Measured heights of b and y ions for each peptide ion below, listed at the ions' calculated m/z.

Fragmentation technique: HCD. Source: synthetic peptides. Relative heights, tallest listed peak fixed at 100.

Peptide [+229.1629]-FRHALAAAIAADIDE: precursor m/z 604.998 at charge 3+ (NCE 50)
    mz=148.06 | y=28.0 | ann=y1
    mz=263.09 | y=18.0 | ann=y2
    mz=267.17 | y=2.0 | ann=b2++
    mz=335.70 | y=5.0 | ann=b3++
    mz=371.22 | y=17.0 | ann=b4++
    mz=377.24 | y=4.0 | ann=b1
    mz=427.76 | y=33.0 | ann=b5++
    mz=463.28 | y=87.0 | ann=b6++
    mz=498.80 | y=100.0 | ann=b7++
    mz=533.34 | y=7.0 | ann=b2
    mz=534.32 | y=68.0 | ann=b8++
    mz=590.86 | y=9.0 | ann=b9++
    mz=626.38 | y=3.0 | ann=b10++
    mz=670.40 | y=1.0 | ann=b3
    mz=741.44 | y=3.0 | ann=b4
    mz=854.52 | y=3.0 | ann=b5
    mz=925.56 | y=5.0 | ann=b6
    mz=996.59 | y=8.0 | ann=b7
    mz=1067.63 | y=11.0 | ann=b8

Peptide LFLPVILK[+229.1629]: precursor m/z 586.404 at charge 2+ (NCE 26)
    mz=261.16 | y=44.0 | ann=b2
    mz=374.24 | y=10.0 | ann=b3
    mz=376.28 | y=17.0 | ann=y1
    mz=399.79 | y=100.0 | ann=y5++
    mz=456.33 | y=30.0 | ann=y6++
    mz=489.36 | y=26.0 | ann=y2
    mz=570.36 | y=5.0 | ann=b5
    mz=602.44 | y=27.0 | ann=y3
    mz=683.45 | y=5.0 | ann=b6
    mz=701.51 | y=6.0 | ann=y4
    mz=796.53 | y=1.0 | ann=b7
    mz=798.57 | y=64.0 | ann=y5
    mz=911.65 | y=3.0 | ann=y6

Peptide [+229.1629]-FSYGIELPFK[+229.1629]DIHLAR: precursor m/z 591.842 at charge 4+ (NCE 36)
    mz=175.12 | y=7.0 | ann=y1
    mz=246.16 | y=2.0 | ann=y2
    mz=248.65 | y=4.0 | ann=y4++
    mz=305.20 | y=3.0 | ann=y5++
    mz=359.24 | y=2.0 | ann=y3
    mz=377.24 | y=4.0 | ann=b1
    mz=442.60 | y=12.0 | ann=y9+++
    mz=464.27 | y=8.0 | ann=b2
    mz=480.30 | y=1.0 | ann=y10+++
    mz=496.30 | y=7.0 | ann=y4
    mz=541.34 | y=5.0 | ann=y7++
    mz=609.38 | y=11.0 | ann=y5
    mz=614.87 | y=8.0 | ann=y8++
    mz=627.33 | y=7.0 | ann=b3
    mz=663.40 | y=100.0 | ann=y9++
    mz=684.36 | y=50.0 | ann=b4
    mz=719.94 | y=14.0 | ann=y10++
    mz=724.41 | y=3.0 | ann=y6
    mz=784.46 | y=14.0 | ann=y11++
    mz=797.44 | y=22.0 | ann=b5
    mz=869.51 | y=1.0 | ann=y13++
    mz=878.49 | y=3.0 | ann=b11++
    mz=926.48 | y=36.0 | ann=b6
    mz=1039.57 | y=3.0 | ann=b7

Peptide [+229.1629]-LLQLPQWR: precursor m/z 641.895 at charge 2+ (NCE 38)
    mz=175.12 | y=45.0 | ann=y1
    mz=343.25 | y=66.0 | ann=b1
    mz=361.20 | y=10.0 | ann=y2
    mz=456.34 | y=40.0 | ann=b2
    mz=489.26 | y=3.0 | ann=y3
    mz=584.40 | y=100.0 | ann=b3
    mz=586.31 | y=42.0 | ann=y4
    mz=697.48 | y=74.0 | ann=b4
    mz=699.39 | y=16.0 | ann=y5
    mz=794.53 | y=2.0 | ann=b5
    mz=827.45 | y=21.0 | ann=y6
    mz=922.59 | y=20.0 | ann=b6
    mz=940.54 | y=41.0 | ann=y7

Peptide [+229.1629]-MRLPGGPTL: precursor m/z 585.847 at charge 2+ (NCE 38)
    mz=132.10 | y=15.4 | ann=y1
    mz=233.15 | y=26.9 | ann=y2
    mz=330.20 | y=61.5 | ann=y3
    mz=361.21 | y=17.3 | ann=b1
    mz=387.22 | y=17.3 | ann=y4
    mz=392.74 | y=19.2 | ann=b5++
    mz=421.25 | y=75.0 | ann=b6++
    mz=469.78 | y=82.7 | ann=b7++
    mz=517.31 | y=51.9 | ann=b2
    mz=520.30 | y=100.0 | ann=b8++
    mz=541.30 | y=100.0 | ann=y6
    mz=630.40 | y=21.2 | ann=b3
    mz=654.38 | y=15.4 | ann=y7
    mz=784.47 | y=15.4 | ann=b5
    mz=810.48 | y=25.0 | ann=y8
    mz=841.49 | y=63.5 | ann=b6

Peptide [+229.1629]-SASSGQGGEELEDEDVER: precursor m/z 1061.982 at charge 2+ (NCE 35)
    mz=175.12 | y=64.0 | ann=y1
    mz=304.16 | y=11.0 | ann=y2
    mz=317.20 | y=39.0 | ann=b1
    mz=388.24 | y=36.0 | ann=b2
    mz=403.23 | y=100.0 | ann=y3
    mz=475.27 | y=30.0 | ann=b3
    mz=518.26 | y=27.0 | ann=y4
    mz=562.30 | y=24.0 | ann=b4
    mz=619.32 | y=17.0 | ann=b5
    mz=647.30 | y=87.0 | ann=y5
    mz=747.38 | y=41.0 | ann=b6
    mz=762.33 | y=28.0 | ann=y6
    mz=804.40 | y=19.0 | ann=b7
    mz=861.43 | y=13.0 | ann=b8
    mz=891.37 | y=12.0 | ann=y7
    mz=990.47 | y=29.0 | ann=b9
    mz=1004.45 | y=22.0 | ann=y8
    mz=1119.51 | y=43.0 | ann=b10
    mz=1133.50 | y=19.0 | ann=y9
    mz=1232.60 | y=20.0 | ann=b11
    mz=1262.54 | y=5.0 | ann=y10
    mz=1319.56 | y=12.0 | ann=y11
    mz=1361.64 | y=20.0 | ann=b12
    mz=1376.58 | y=31.0 | ann=y12
    mz=1476.67 | y=42.0 | ann=b13
    mz=1504.64 | y=4.0 | ann=y13
    mz=1561.66 | y=25.0 | ann=y14
    mz=1605.71 | y=8.0 | ann=b14
    mz=1648.69 | y=15.0 | ann=y15
    mz=1720.73 | y=31.0 | ann=b15
    mz=1735.73 | y=18.0 | ann=y16
    mz=1806.76 | y=12.0 | ann=y17
    mz=1819.80 | y=4.0 | ann=b16
    mz=1948.85 | y=14.0 | ann=b17